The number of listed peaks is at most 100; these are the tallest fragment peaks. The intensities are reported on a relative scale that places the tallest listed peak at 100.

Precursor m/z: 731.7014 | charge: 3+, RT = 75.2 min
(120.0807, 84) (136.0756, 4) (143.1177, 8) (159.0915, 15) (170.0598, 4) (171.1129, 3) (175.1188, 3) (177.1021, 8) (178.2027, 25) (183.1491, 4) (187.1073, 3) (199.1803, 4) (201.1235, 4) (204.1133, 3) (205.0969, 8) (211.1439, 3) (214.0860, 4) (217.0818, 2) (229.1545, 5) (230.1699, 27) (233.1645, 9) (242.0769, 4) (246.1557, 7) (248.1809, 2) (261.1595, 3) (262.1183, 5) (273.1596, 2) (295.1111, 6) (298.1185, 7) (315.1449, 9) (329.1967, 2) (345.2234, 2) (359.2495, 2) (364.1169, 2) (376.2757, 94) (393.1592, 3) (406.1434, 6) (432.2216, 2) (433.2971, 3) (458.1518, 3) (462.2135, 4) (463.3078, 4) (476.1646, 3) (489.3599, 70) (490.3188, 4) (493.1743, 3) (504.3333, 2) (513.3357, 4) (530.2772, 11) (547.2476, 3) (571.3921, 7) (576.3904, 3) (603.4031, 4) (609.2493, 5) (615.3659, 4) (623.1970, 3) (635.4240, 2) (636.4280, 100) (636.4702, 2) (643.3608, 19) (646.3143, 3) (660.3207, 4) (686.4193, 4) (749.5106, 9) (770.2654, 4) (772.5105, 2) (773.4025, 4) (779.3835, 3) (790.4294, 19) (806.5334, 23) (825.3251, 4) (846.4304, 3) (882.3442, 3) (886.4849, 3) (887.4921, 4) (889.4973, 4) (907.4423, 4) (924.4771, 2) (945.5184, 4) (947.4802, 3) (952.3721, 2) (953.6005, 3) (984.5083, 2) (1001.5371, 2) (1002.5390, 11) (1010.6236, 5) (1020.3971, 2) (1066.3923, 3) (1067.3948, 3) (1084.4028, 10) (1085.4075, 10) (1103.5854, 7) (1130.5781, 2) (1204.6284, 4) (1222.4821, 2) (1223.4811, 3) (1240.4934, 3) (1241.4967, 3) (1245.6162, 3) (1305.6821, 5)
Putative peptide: WQFM[+15.9949]SEGSDVGFGIFLK[+229.1629]
Chance of being right: 99%
Monoisotopic mass: 2192.0815 Da | Error: +0.4 ppm | Explained intensity: 66% | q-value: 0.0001 | From protein: SEC14-like protein 2 (Sec14l2, Q99J08) | Position in protein: 305-321 | Species: Mus musculus | Order taken from the database: W1-Q2, S5-E6, S8-D9
Fragment ions:
imm(F): 120.0807
int(GI-CO): 143.1177
imm(W): 159.0915
int(GI): 171.1129
int(GF-CO): 177.1021
int(GF): 205.0969
int(SE): 217.0818
tag ion: 230.1699
int(IF-CO): 233.1645
int(IF): 261.1595
int(GFG): 262.1183
int(FM[+15.9949]): 295.1111
b_2-NH3: 298.1185
b_2: 315.1449
y_1-NH3: 359.2495
int(M[+15.9949]SE): 364.1169
y_1: 376.2757
b_3: 462.2135
y_2: 489.3599
b_4: 609.2493
y_3: 636.4280
y_4: 749.5106
y_5: 806.5334
b_6: 825.3251
b_7: 882.3442
y_6: 953.6005
y_7: 1010.6236
b_9-H2O: 1066.3923
b_9-H2O isotope: 1067.3948
b_9: 1084.4028
b_9 isotope: 1085.4075
b_11-H2O: 1222.4821
b_11-H2O isotope: 1223.4811
b_11: 1240.4934
b_11 isotope: 1241.4967

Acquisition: Derived from Mus musculus. Experimental condition: run type: fraction series; material: liver; genotype: Hlcs floxed; time: 24 h fasted; tmt mix: eGFP-injected control and iCre-injected Hlcs liver knockout; fraction: 8. The peptides result from digestion with trypsin. Instrument = Orbitrap Fusion Lumos; fragmentation = HCD.